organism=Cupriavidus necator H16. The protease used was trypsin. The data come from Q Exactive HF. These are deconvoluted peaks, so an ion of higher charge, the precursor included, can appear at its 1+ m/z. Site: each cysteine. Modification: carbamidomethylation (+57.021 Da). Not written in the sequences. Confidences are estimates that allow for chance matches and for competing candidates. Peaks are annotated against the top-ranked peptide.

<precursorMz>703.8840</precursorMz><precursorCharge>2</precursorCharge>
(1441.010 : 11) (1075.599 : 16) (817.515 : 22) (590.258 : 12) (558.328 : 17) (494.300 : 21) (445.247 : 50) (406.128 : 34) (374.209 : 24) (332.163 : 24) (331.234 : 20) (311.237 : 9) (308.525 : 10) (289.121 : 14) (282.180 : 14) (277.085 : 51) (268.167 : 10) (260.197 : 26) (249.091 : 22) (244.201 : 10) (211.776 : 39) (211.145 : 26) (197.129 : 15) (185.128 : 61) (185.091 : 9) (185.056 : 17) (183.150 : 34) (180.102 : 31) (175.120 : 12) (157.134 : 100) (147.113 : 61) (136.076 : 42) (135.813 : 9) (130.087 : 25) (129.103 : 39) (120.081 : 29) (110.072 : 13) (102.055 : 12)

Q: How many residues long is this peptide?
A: Length: 12 residues.

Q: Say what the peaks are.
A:
m/z 102.055: imm. E
m/z 129.103: y1-H2O
m/z 130.087: y1-NH3
m/z 136.076: imm. Y
m/z 147.113: y1
m/z 157.134: a2
m/z 183.150: internal IP-CO
m/z 185.128: b2
m/z 211.145: internal IP
m/z 249.091: internal M(+15.99)E-CO
m/z 260.197: y2
m/z 268.167: b3-CH4SO
m/z 277.085: internal M(+15.99)E
m/z 331.234: y3
m/z 332.163: b3
m/z 374.209: internal PIY
m/z 406.128: internal M(+15.99)EE
m/z 445.247: internal PIYA
m/z 494.300: y4
m/z 558.328: internal PIYAL
m/z 590.258: b5
m/z 817.515: y7
m/z 1075.599: y9

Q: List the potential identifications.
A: ALM(+15.99)EEIPIYALK - near certain, 99%

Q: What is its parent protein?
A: Serine protein kinase (prkA, Q0K3C7), residues 125 to 136.

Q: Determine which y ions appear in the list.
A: y1, y2, y3, y4, y7 and y9.